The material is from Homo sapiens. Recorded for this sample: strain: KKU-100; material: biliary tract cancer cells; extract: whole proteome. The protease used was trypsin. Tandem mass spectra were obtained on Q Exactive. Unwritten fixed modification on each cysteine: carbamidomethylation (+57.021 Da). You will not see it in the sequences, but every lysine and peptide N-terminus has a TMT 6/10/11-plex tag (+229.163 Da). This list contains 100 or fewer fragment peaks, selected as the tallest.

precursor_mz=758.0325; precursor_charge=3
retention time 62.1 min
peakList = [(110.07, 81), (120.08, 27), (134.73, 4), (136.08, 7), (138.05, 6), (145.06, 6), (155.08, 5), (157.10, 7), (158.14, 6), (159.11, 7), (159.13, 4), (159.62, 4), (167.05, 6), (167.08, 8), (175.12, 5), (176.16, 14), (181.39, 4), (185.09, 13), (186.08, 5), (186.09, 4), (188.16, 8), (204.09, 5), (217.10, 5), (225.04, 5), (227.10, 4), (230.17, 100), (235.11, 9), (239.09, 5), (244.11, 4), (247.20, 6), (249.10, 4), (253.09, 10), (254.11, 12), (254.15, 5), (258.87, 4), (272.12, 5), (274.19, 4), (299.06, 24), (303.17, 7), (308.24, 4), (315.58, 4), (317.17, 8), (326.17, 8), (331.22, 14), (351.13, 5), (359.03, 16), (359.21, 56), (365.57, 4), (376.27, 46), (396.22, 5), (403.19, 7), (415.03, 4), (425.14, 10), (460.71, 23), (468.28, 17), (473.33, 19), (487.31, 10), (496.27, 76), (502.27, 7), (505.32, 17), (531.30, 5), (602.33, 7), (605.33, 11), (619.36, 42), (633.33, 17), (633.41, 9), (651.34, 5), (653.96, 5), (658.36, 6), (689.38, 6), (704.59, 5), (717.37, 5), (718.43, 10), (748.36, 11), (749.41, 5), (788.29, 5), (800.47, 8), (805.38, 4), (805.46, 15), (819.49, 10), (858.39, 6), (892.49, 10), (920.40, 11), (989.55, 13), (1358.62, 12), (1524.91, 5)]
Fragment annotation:
110.07	imm(H)
120.08	imm(F)
157.10	int(PS-CO)
167.08	int(PS-H2O)
185.09	int(PS)
230.17	cleaved tag
253.09	int(HN[+0.9840])
254.11	int(PSS-H2O)
272.12	int(PSS)
317.17	b3 2+
331.22	a1
359.21	b1
376.27	y1
403.19	b5 2+
425.14	int(HN[+0.9840]GN[+0.9840])
460.71	b6 2+
468.28	a2
487.31	y2-H2O
496.27	b2
505.32	y2
602.33	y3-NH3
605.33	a3
619.36	y3
633.33	b3
718.43	y4
748.36	b4
805.38	b5
805.46	y5
892.49	y6
920.40	b6
989.55	y7
Match: EHHN[+0.9840]GN[+0.9840]FTDPSSVNEK, 99%
PTMs: deamidation on N4 and deamidation on N6
Elemental formula: C91[13C]8H148N24[15N]2O35
Share of listed intensity explained: 66%
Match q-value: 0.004
Protein: Vacuole membrane protein 1 (VMP1, Q96GC9)